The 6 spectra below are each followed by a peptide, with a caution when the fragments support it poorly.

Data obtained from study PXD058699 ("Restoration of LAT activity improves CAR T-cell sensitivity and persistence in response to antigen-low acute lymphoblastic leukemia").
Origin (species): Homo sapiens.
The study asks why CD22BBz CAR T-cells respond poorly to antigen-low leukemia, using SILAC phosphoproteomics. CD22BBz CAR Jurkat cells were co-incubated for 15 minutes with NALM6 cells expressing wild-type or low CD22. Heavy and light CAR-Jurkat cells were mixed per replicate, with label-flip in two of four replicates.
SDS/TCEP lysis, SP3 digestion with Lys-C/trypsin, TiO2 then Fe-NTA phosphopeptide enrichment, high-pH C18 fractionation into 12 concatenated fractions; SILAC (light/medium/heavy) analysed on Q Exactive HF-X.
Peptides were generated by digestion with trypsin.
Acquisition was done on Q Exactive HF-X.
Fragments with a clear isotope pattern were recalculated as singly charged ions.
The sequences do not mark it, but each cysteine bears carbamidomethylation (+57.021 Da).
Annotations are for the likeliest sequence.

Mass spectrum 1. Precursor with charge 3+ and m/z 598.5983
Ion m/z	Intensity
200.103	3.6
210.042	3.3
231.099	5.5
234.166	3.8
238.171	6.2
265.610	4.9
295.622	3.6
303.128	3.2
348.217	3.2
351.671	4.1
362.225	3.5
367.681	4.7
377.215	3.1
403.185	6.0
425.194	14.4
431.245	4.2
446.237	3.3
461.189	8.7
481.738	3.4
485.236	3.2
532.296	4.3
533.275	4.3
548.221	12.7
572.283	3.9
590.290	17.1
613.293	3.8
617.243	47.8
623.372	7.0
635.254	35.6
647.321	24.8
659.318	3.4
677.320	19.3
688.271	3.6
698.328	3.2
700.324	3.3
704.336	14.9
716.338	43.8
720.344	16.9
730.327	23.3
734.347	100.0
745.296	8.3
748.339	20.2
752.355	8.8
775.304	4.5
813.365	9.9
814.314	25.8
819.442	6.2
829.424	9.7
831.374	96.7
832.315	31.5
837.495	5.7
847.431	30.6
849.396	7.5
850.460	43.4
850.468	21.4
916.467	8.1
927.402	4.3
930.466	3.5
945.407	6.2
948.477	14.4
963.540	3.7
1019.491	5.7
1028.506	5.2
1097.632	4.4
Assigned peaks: 377.22 = y3, 688.27 = y6, 775.30 = y7, 832.32 = y8, 945.41 = y9, 461.19 = b4, 231.10 = b4 2+, 548.22 = b5, 635.25 = b6, 748.34 = b7, 849.40 = b8, 425.19 = b8 2+, 481.74 = b9 2+, 1019.49 = b10, 446.24 = y4-H3PO4, 533.28 = y5-H3PO4, 590.29 = y6-H3PO4, 677.32 = y7-H3PO4, 734.35 = y8-H3PO4, 814.31 = y8-H2O, 367.68 = y8-H3PO4 2+, 847.43 = y9-H3PO4, 927.40 = y9-H2O, 948.48 = y10-H3PO4, 265.61 = b5-H2O 2+, 617.24 = b6-H2O, 730.33 = b7-H2O, 831.37 = b8-H2O, 720.34 = a7
Candidates, best first:
#1 HADHSSLTLGSGSS(+79.97)TTR [likely, 65%]
#2 HADHSSLTLGSGS(+79.97)STTR [long shot, 25%]
#3 HADHSSLTLGSGSST(+79.97)TR [long shot, 5%]
These differ only in where the modification sits.

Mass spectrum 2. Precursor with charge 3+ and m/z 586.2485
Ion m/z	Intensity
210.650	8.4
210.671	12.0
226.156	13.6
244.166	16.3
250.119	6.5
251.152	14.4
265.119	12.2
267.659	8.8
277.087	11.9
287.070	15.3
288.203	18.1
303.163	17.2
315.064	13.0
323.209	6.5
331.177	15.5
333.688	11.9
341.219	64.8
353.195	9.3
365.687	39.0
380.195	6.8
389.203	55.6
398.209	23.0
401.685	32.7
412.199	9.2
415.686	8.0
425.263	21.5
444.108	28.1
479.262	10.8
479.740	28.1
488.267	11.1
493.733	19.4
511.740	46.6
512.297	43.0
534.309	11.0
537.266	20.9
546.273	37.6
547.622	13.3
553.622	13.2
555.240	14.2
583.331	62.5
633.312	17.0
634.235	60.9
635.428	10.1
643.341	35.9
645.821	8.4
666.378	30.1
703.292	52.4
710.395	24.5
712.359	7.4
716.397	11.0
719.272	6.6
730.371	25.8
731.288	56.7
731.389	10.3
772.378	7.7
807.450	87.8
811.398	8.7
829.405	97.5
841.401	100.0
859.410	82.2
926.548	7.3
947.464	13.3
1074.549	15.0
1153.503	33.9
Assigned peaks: 244.17 = y2, 341.22 = y3, 643.34 = y7, 772.38 = y8, 829.41 = y9, 226.16 = y2-H2O, 323.21 = y3-H2O, 811.40 = y9-H2O, 634.24 = b6-H3PO4, 731.29 = b7-H3PO4, 415.69 = b8-H3PO4 2+
Candidates, best first:
#1 SRS(+79.97)PGS(+79.97)PVGEGTGSPPK [toss-up, 55%]
#2 S(+79.97)RSPGS(+79.97)PVGEGTGSPPK [long shot, 15%]
#3 S(+79.97)RS(+79.97)PGSPVGEGTGSPPK [long shot, 15%]
These differ only in where the modification sits.

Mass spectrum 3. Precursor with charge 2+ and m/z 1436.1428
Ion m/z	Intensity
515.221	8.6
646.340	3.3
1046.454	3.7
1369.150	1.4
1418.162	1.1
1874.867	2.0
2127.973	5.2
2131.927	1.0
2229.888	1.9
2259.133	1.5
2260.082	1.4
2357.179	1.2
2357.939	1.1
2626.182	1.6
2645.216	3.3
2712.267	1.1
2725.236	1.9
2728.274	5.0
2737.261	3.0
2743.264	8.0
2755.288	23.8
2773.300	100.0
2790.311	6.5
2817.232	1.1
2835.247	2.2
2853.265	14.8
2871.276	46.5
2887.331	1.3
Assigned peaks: 646.34 = y6, 515.22 = b5, 1046.45 = b10, 1874.87 = b18, 2259.13 = y22-H3PO4, 2127.97 = b21-H3PO4, 2871.28 = precursor
Candidates, best first:
#1 RGEGDAPFSEPGTTSTQRPSS(+79.97)PETATK [toss-up, 50%]
#2 RGEGDAPFSEPGTTSTQRPS(+79.97)SPETATK [long shot, 10%]
#3 another sequence or form [toss-up, 40%]
These differ only in where the modification sits.

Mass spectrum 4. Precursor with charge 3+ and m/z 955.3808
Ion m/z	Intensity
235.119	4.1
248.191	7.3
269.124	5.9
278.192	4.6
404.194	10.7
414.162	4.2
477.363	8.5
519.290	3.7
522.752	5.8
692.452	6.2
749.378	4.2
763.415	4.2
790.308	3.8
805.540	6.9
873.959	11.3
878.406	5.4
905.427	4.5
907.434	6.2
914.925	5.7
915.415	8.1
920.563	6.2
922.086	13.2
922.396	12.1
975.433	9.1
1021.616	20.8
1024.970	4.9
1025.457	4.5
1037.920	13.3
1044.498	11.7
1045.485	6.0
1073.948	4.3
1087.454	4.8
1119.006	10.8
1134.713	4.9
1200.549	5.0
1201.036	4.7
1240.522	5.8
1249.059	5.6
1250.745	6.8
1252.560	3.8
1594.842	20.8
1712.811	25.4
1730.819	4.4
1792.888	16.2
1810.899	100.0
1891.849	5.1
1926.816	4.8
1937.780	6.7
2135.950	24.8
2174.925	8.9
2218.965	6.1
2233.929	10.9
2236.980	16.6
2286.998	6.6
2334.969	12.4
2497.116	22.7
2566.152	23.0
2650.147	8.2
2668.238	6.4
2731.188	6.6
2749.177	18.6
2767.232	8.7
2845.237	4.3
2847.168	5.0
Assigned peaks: 519.29 = y4, 749.38 = y6, 878.41 = y7, 269.12 = b3, 1044.50 = y9-H3PO4, 522.75 = y9-H3PO4 2+, 1926.82 = y17-H3PO4, 1073.95 = y19-H3PO4 2+, 2233.93 = y20-H3PO4, 2334.97 = y21-H3PO4
Candidates, best first:
#1 GPNYTSGYGTNSELS(+79.97)NPS(+79.97)ETESERK [toss-up, 50%]
#2 GPNYTSGYGTNS(+79.97)ELSNPS(+79.97)ETESERK [long shot, 20%]
#3 GPNYTSGYGT(+79.97)NSELSNPS(+79.97)ETESERK [long shot, 10%]
#4 GPNYTSGY(+79.97)GTNSELSNPS(+79.97)ETESERK [long shot, 5%]
#5 another sequence or form [long shot, 15%]
These differ only in where the modification sits.

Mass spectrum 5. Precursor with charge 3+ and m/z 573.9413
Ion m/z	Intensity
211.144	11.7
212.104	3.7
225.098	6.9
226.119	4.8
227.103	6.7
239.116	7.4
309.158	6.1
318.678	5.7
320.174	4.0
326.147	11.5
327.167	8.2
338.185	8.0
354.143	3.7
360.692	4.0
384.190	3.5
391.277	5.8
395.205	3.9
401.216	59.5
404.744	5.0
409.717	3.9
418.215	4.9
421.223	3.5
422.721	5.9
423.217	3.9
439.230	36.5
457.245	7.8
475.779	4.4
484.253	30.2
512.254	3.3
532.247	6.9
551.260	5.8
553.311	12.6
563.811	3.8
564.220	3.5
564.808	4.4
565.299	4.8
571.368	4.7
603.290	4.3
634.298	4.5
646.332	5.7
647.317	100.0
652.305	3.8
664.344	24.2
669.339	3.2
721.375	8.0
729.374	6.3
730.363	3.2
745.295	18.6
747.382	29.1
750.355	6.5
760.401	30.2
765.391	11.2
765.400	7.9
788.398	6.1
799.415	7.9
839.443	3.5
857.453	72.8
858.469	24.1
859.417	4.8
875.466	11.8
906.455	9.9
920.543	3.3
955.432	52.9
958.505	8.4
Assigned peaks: 401.22 = y3, 745.30 = y5, 955.43 = y7, 338.19 = b3, 439.23 = b4, 664.34 = b6, 765.39 = b7, 384.19 = y3-NH3, 484.25 = y4-H3PO4, 564.22 = y4-H2O, 760.40 = y6-H3PO4, 857.45 = y7-H3PO4, 320.17 = b3-H2O, 421.22 = b4-H2O, 646.33 = b6-H2O, 647.32 = b6-NH3, 747.38 = b7-H2O, 422.72 = b8-H2O 2+, 423.22 = b8-NH3 2+, 958.51 = b9-NH3, 211.14 = internal PL, 225.10 = internal SH, 226.12 = internal PQ, 227.10 = internal PE, 239.12 = internal HT, 309.16 = internal TPQ-H2O, 326.15 = internal SHT, 327.17 = internal TPQ
Candidates, best first:
#1 ISHTPQTPLYT(+79.97)PER [near certain, 99%]
Bond coverage: 6 of 13

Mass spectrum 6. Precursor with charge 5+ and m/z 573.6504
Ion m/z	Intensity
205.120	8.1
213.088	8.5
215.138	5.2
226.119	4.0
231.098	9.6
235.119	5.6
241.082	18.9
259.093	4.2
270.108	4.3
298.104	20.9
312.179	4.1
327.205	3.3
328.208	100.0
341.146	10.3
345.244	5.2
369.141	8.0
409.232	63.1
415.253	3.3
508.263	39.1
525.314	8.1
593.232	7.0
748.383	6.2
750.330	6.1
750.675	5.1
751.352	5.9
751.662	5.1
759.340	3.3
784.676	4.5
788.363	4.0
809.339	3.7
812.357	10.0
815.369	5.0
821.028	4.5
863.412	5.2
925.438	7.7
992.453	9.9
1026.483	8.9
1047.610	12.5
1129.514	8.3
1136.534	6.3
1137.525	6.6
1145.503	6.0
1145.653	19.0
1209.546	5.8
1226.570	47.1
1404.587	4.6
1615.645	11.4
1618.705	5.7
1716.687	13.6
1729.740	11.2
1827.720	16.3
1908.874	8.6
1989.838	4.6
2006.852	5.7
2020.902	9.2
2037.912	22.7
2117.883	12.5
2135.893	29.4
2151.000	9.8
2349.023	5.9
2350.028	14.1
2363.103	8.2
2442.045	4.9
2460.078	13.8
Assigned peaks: 312.18 = y2, 409.23 = y3, 205.12 = y3 2+, 748.38 = y7, 863.41 = y8, 992.45 = y9, 1129.51 = y10, 1226.57 = y11, 2006.85 = y17, 2135.89 = y18, 750.33 = y19 3+, 2350.03 = y20, 259.09 = b2, 1209.55 = y11-NH3, 1908.87 = y17-H3PO4, 1989.84 = y17-NH3, 2037.91 = y18-H3PO4, 2117.88 = y18-H2O, 2151.00 = y19-H3PO4, 2460.08 = y21-H2O, 241.08 = b2-H2O, 298.10 = b3-H2O, 369.14 = b4-H2O, 231.10 = a2, 215.14 = internal TL, 226.12 = internal PQ, 235.12 = internal PH, 593.23 = internal PHEDGG
Candidates, best first:
#1 EEGAQTLEEDRAQT(+79.97)PHEDGGPQPHR [near certain, 98%]
Bond coverage: 12 of 24